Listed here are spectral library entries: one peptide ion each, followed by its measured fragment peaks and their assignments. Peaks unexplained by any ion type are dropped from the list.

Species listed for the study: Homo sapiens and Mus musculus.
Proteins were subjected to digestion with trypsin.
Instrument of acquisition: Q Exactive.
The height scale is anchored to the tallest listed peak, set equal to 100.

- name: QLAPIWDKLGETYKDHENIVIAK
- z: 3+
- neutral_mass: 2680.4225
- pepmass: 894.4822
│ M/Z │ intensity │ label │
│ 200.140 │ 16.1 │ y(2)-H2O │
│ 211.144 │ 12.3 │ internal PI │
│ 214.155 │ 66.7 │ a(2) │
│ 218.150 │ 37.0 │ y(2) │
│ 224.139 │ 21.4 │ b(2)-H2O │
│ 225.123 │ 17.4 │ b(2)-NH3 │
│ 242.150 │ 75.4 │ b(2) │
│ 295.176 │ 26.7 │ b(3)-H2O │
│ 296.159 │ 22.0 │ b(3)-NH3 │
│ 313.186 │ 62.3 │ b(3) │
│ 331.234 │ 26.0 │ y(3) │
│ 430.301 │ 12.7 │ y(4) │
│ 462.271 │ 12.2 │ y(8)²⁺ │
│ 512.248 │ 17.7 │ internal PIWD │
│ 790.420 │ 52.0 │ y(20)³⁺ │
│ 865.455 │ 13.1 │ y(15)²⁺ │
│ 888.481 │ 43.9 │ precursor-H2O³⁺ │
│ 888.810 │ 100.0 │ precursor-NH3³⁺ │
│ 923.522 │ 17.8 │ y(8) │
│ 929.509 │ 23.4 │ y(16)²⁺ │
│ 987.013 │ 18.8 │ y(17)²⁺ │
│ 1038.556 │ 21.5 │ y(9) │
│ 1061.503 │ 12.7 │ b(18)-NH3²⁺ │
│ 1080.058 │ 36.1 │ y(18)²⁺ │
│ 1117.574 │ 10.8 │ b(19)-H2O²⁺ │
│ 1185.124 │ 91.9 │ y(20)²⁺ │
│ 1212.135 │ 12.0 │ y(21)-NH3²⁺ │
│ 1220.656 │ 39.2 │ y(21)²⁺ │
│ 1224.136 │ 12.4 │ b(21)-NH3²⁺ │
│ 1616.818 │ 14.5 │ y(14) │
Probability: 0.99

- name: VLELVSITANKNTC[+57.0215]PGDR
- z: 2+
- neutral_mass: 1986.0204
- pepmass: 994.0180
│ M/Z │ intensity │ label │
│ 175.119 │ 17.0 │ y(1) │
│ 185.165 │ 18.4 │ a(2) │
│ 213.159 │ 33.7 │ b(2) │
│ 215.139 │ 3.5 │ internal IT │
│ 243.133 │ 14.0 │ internal LE │
│ 324.191 │ 2.9 │ b(3)-H2O │
│ 342.202 │ 68.1 │ b(3) │
│ 356.218 │ 11.3 │ internal LEL │
│ 427.194 │ 2.4 │ y(4)-NH3 │
│ 427.291 │ 9.0 │ a(4) │
│ 429.233 │ 2.2 │ internal ELVS │
│ 444.220 │ 24.6 │ y(4) │
│ 455.286 │ 46.2 │ b(4) │
│ 526.360 │ 5.7 │ a(5) │
│ 554.355 │ 14.6 │ b(5) │
│ 604.250 │ 8.9 │ y(5) │
│ 617.286 │ 5.9 │ y(11)²⁺ │
│ 623.376 │ 12.0 │ b(6)-H2O │
│ 641.386 │ 7.2 │ b(6) │
│ 673.827 │ 4.5 │ y(12)²⁺ │
│ 705.298 │ 9.6 │ y(6) │
│ 708.833 │ 2.4 │ y(13)-NH3²⁺ │
│ 717.343 │ 20.1 │ y(13)²⁺ │
│ 736.460 │ 4.9 │ b(7)-H2O │
│ 766.877 │ 14.0 │ y(14)²⁺ │
│ 819.341 │ 21.5 │ y(7) │
│ 823.418 │ 18.6 │ y(15)²⁺ │
│ 879.434 │ 3.0 │ y(16)-NH3²⁺ │
│ 887.940 │ 18.0 │ y(16)²⁺ │
│ 944.482 │ 8.3 │ y(17)²⁺ │
│ 947.436 │ 12.4 │ y(8) │
│ 985.014 │ 11.0 │ precursor-H2O²⁺ │
│ 985.507 │ 22.6 │ precursor-NH3²⁺ │
│ 1044.454 │ 2.5 │ y(9)-NH3 │
│ 1061.478 │ 24.5 │ y(9) │
│ 1115.493 │ 3.0 │ y(10)-NH3 │
│ 1132.515 │ 32.0 │ y(10) │
│ 1216.537 │ 8.7 │ y(11)-NH3 │
│ 1233.563 │ 87.2 │ y(11) │
│ 1282.732 │ 2.5 │ b(12) │
│ 1346.648 │ 25.6 │ y(12) │
│ 1415.673 │ 4.9 │ y(13)-H2O │
│ 1416.656 │ 8.7 │ y(13)-NH3 │
│ 1433.679 │ 100.0 │ y(13) │
│ 1515.719 │ 3.3 │ y(14)-NH3 │
│ 1532.747 │ 35.2 │ y(14) │
│ 1543.818 │ 4.7 │ b(14) │
│ 1645.840 │ 7.7 │ y(15) │
│ 1774.862 │ 5.6 │ y(16) │
│ 1812.907 │ 5.4 │ b(17) │
Probability: 0.99

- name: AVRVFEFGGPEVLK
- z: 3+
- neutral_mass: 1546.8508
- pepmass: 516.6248
│ M/Z │ intensity │ label │
│ 120.081 │ 100.0 │ F immonium │
│ 129.102 │ 23.8 │ y(1)-H2O │
│ 130.086 │ 8.9 │ y(1)-NH3 │
│ 143.117 │ 7.2 │ a(2) │
│ 147.113 │ 11.1 │ y(1) │
│ 171.112 │ 6.0 │ b(2) │
│ 205.097 │ 4.2 │ internal FG │
│ 227.102 │ 6.2 │ internal PE │
│ 260.196 │ 8.9 │ y(2) │
│ 277.119 │ 4.6 │ internal FE │
│ 293.183 │ 13.0 │ y(5)²⁺ │
│ 326.170 │ 8.3 │ internal PEV │
│ 327.212 │ 5.9 │ b(3) │
│ 341.144 │ 7.1 │ internal GGPE │
│ 359.267 │ 3.6 │ y(3) │
│ 426.282 │ 4.1 │ b(4) │
│ 545.354 │ 4.1 │ a(5) │
│ 573.352 │ 12.3 │ b(5) │
│ 585.359 │ 8.9 │ y(5) │
│ 642.378 │ 9.7 │ y(6) │
│ 674.399 │ 10.7 │ a(6) │
│ 699.403 │ 37.5 │ y(7) │
│ 702.391 │ 42.7 │ b(6) │
│ 846.463 │ 9.2 │ y(8) │
Probability: 0.99

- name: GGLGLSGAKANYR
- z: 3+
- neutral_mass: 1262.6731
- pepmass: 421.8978
│ M/Z │ intensity │ label │
│ 112.087 │ 9.3 │ R-NH3 immonium │
│ 115.050 │ 10.1 │ b(2) │
│ 136.076 │ 8.1 │ Y immonium │
│ 143.118 │ 75.3 │ internal GL-CO │
│ 145.061 │ 4.9 │ internal SG │
│ 171.112 │ 26.9 │ internal GL │
│ 173.128 │ 10.5 │ internal LS-CO │
│ 175.119 │ 26.7 │ y(1) │
│ 183.112 │ 5.6 │ internal LS-H2O │
│ 200.139 │ 6.2 │ a(3) │
│ 201.123 │ 7.4 │ internal LS │
│ 228.133 │ 9.5 │ b(3) │
│ 240.134 │ 5.7 │ internal GLS-H2O │
│ 257.161 │ 4.3 │ a(4) │
│ 258.144 │ 6.8 │ internal GLS │
│ 285.155 │ 5.6 │ b(4) │
│ 326.181 │ 5.7 │ y(5)²⁺ │
│ 361.699 │ 5.0 │ y(6)²⁺ │
│ 390.210 │ 21.9 │ y(7)²⁺ │
│ 415.891 │ 4.5 │ precursor-H2O³⁺ │
│ 424.723 │ 7.1 │ y(8)-H2O²⁺ │
│ 433.727 │ 75.8 │ y(8)²⁺ │
│ 452.224 │ 11.6 │ y(3) │
│ 490.267 │ 16.7 │ y(9)²⁺ │
│ 509.774 │ 5.3 │ y(10)-H2O²⁺ │
│ 510.276 │ 6.0 │ y(10)-H2O²⁺ M+1 │
│ 518.779 │ 100.0 │ y(10)²⁺ │
│ 523.261 │ 37.9 │ y(4) │
│ 575.323 │ 7.0 │ y(11)²⁺ │
│ 651.357 │ 23.5 │ y(5) │
│ 722.395 │ 7.8 │ y(6) │
│ 779.415 │ 16.6 │ y(7) │
│ 866.445 │ 34.2 │ y(8) │
Probability: 0.99

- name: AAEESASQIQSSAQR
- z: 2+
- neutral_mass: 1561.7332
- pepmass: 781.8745
│ M/Z │ intensity │ label │
│ 115.087 │ 17.8 │ a(2) │
│ 143.081 │ 37.7 │ b(2) │
│ 175.118 │ 16.1 │ y(1) │
│ 201.087 │ 13.7 │ internal AE │
│ 231.097 │ 4.1 │ internal EE-CO │
│ 241.081 │ 9.6 │ internal EE-H2O │
│ 259.091 │ 21.8 │ internal EE │
│ 272.123 │ 24.3 │ b(3) │
│ 303.176 │ 9.9 │ y(2) │
│ 328.113 │ 9.6 │ internal EES-H2O │
│ 330.127 │ 11.3 │ internal AEE │
│ 346.123 │ 7.3 │ internal EES │
│ 373.169 │ 9.5 │ a(4) │
│ 374.213 │ 17.7 │ y(3) │
│ 401.164 │ 14.5 │ b(4) │
│ 461.245 │ 21.4 │ y(4) │
│ 470.183 │ 11.5 │ b(5)-H2O │
│ 488.196 │ 11.2 │ b(5) │
│ 541.223 │ 9.6 │ b(6)-H2O │
│ 548.277 │ 55.6 │ y(5) │
│ 559.232 │ 12.4 │ b(6) │
│ 646.268 │ 5.0 │ b(7) │
│ 658.323 │ 4.5 │ y(6)-H2O │
│ 659.310 │ 6.4 │ y(6)-NH3 │
│ 676.336 │ 75.7 │ y(6) │
│ 756.313 │ 7.0 │ b(8)-H2O │
│ 772.874 │ 8.2 │ precursor-H2O²⁺ │
│ 774.324 │ 4.9 │ b(8) │
│ 789.419 │ 64.7 │ y(7) │
│ 887.402 │ 8.7 │ b(9) │
│ 900.453 │ 5.1 │ y(8)-NH3 │
│ 917.479 │ 41.5 │ y(8) │
│ 987.485 │ 8.2 │ y(9)-NH3 │
│ 1004.510 │ 100.0 │ y(9) │
│ 1075.547 │ 46.9 │ y(10) │
│ 1162.576 │ 63.1 │ y(11) │
│ 1291.626 │ 18.5 │ y(12) │
Probability: 0.99